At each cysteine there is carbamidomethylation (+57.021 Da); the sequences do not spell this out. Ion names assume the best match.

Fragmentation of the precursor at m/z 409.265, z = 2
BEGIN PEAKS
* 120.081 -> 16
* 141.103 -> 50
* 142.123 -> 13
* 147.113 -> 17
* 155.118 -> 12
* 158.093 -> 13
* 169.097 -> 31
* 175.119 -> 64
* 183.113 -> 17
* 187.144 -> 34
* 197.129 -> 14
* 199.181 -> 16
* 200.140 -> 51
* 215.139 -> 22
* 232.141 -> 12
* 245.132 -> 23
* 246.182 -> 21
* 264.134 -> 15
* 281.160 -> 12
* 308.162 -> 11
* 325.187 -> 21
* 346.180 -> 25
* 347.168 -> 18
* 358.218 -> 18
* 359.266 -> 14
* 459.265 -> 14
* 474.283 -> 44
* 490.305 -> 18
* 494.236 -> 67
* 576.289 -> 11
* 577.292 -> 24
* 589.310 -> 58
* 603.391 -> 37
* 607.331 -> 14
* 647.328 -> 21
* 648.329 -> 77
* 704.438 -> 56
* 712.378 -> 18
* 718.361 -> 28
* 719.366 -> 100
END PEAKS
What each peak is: 704.438 y6 | 603.391 y5 | 187.144 a2 | 346.180 int TLM | 215.139 b2 | 246.182 y2 | 490.305 y4 | 358.218 int LML | 147.113 y1 | 359.266 y3 | 459.265 b4 | 197.129 b2-H2O
Top candidate: ITLMLVK
Assignment confidence: 99%
Other contenders: none close
Modifications: none
Theoretical neutral mass: 816.5143 Da
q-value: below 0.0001
Observed mass: 816.515 Da

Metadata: Sampled organism(s): Moorella thermoacetica ATCC 39073. Sample details: strain: ATCC 39073. Digestion protease: trypsin. These are HCD spectra acquired on Orbitrap Fusion Lumos.